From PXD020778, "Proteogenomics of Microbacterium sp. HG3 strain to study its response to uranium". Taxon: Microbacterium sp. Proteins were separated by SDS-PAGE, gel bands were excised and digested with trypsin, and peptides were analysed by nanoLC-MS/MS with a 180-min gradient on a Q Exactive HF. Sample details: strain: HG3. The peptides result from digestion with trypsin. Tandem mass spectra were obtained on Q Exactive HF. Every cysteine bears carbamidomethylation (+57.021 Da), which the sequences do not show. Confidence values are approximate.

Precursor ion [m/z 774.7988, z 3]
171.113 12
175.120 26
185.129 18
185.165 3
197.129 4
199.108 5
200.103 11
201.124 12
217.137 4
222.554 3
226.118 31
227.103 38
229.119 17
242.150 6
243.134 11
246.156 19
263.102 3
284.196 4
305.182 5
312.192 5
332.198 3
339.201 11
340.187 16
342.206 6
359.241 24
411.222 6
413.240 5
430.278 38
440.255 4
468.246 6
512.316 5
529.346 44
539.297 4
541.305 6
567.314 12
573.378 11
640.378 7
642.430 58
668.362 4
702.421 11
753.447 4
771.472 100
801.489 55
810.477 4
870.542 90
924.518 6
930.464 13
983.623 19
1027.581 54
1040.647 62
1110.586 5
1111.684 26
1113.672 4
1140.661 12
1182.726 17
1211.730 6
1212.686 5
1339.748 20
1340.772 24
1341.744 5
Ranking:
#1 KLFALEVPEIAAGLVEIVALAR | 0.99
PTMs: none | Calculated monoisotopic mass: 2321.3723 Da | Error: +1.0 ppm | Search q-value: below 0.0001 | Protein: Transcription termination factor NusA (nusA, A0ACD4B228) | Stretches of unproven order: K1-L5, P8-E9
Explained peaks: 175.120 -> y_1, 246.156 -> y_2, 359.241 -> y_3, 430.278 -> y_4, 529.346 -> y_5, 642.430 -> y_6, 771.472 -> y_7, 870.542 -> y_8, 983.623 -> y_9, 1040.647 -> y_10, 1111.684 -> y_11, 1182.726 -> y_12, 573.378 -> b_5, 702.421 -> b_6, 801.489 -> b_7, 1027.581 -> b_9, 1140.661 -> b_10, 512.316 -> y_5-NH3, 171.113 -> int. GL, 185.129 -> int. AL, 197.129 -> int. VP, 199.108 -> int. PE-CO, 200.103 -> int. AAG, 201.124 -> int. EV-CO, 227.103 -> int. PE, 229.119 -> int. EV, 242.150 -> int. AGL, 243.134 -> int. LE, 284.196 -> int. IVA, 332.198 -> int. LFA, 340.187 -> int. PEI, 411.222 -> int. PEIA, 413.240 -> int. ALEV